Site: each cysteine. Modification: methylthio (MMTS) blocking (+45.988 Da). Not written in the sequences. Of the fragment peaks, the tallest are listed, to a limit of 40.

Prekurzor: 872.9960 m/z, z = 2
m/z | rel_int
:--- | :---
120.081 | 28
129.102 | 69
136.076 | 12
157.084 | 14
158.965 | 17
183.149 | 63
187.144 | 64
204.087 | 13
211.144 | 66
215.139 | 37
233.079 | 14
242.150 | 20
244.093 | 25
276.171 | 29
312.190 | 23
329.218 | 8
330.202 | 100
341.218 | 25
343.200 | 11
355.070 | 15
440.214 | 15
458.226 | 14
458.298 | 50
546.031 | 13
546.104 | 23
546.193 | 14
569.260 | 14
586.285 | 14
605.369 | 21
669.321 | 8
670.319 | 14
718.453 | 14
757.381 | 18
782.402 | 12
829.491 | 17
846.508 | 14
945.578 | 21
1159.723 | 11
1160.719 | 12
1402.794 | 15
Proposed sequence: TLQDQTLVQIFKPLT
Match confidence: 99%
Mods: none; Formula: C80H133N19O24; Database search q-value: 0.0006
Ions assigned:
120.08  immonium F
183.15  int. PL-CO
187.14  a2
211.14  int. PL
215.14  b2
242.15  int. LQ
244.09  int. QD
276.17  int. FK
312.19  y3-H2O
330.20  y3
341.22  int. LVQ
343.20  b3
440.21  b4-H2O
458.23  b4
458.30  y4
569.26  b5-NH3
586.29  b5
605.37  y5
669.32  b6-H2O
718.45  y6
782.40  b7-H2O
829.49  y7-NH3
846.51  y7
945.58  y8
1159.72  y10
1160.72  y10 iso1
1402.79  y12

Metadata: Species of origin: Homo sapiens. Experimental condition: strain: HEK293T; material: cells (anti-FLAG immunoprecipitate); time: 48 h after transfection. Cleaved with trypsin. Acquisition: HCD on Q Exactive.